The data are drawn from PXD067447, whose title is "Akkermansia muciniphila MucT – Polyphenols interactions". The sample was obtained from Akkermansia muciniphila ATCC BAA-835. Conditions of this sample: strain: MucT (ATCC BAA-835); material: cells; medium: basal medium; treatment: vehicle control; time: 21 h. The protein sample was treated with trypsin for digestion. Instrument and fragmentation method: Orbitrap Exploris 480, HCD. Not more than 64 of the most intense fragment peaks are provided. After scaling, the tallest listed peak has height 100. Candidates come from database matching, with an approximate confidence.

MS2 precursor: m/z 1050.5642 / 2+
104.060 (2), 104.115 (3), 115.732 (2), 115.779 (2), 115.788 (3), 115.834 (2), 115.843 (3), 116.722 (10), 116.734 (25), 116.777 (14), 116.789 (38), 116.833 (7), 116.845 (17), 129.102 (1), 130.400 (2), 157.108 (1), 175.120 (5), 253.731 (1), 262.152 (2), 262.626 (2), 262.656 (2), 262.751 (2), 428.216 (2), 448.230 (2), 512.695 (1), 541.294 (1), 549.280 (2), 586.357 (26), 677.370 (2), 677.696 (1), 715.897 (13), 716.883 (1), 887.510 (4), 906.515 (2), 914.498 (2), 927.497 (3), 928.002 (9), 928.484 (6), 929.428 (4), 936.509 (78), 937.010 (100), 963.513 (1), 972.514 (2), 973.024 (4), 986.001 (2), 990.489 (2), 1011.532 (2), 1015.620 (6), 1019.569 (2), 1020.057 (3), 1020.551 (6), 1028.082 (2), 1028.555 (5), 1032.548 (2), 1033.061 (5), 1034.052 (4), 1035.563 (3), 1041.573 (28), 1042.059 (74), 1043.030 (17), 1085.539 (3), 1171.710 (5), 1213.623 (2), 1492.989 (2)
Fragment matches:
y1-H2O 157.108
y1 175.120
y2 262.152
b4 428.216
y3 448.230
b5 541.294
y4 549.280
y9++ 586.357
y5 677.370
y12++ 715.897
y7 887.510
y16-H2O++ 927.497
y16-NH3++ 928.002
b9 929.428
y16++ 936.509
y16++ iso1 937.010
b17++ 963.513
y8 1015.620
precursor-H2O++ 1041.573
precursor-NH3++ 1042.059
b10 1085.539
y9 1171.710
b11 1213.623
Leading candidate: IDAQLESGDRKPIKTWSR
Conf.: secure, 99%
Mods: none; Monoisotopic mass: 2099.1124 Da; Mass error: +0.7 ppm; Matched intensity: 64%; Backbone bonds with an ion: 12 of 17; From protein: Small ribosomal subunit protein uS19 (rpsS, B2UMT6); Location: 19-36; Species: Akkermansia muciniphila; Observed mass: 2099.114 Da; Residues the ladder does not order: I1-D2, A3-Q4, S7-D9, P12-I13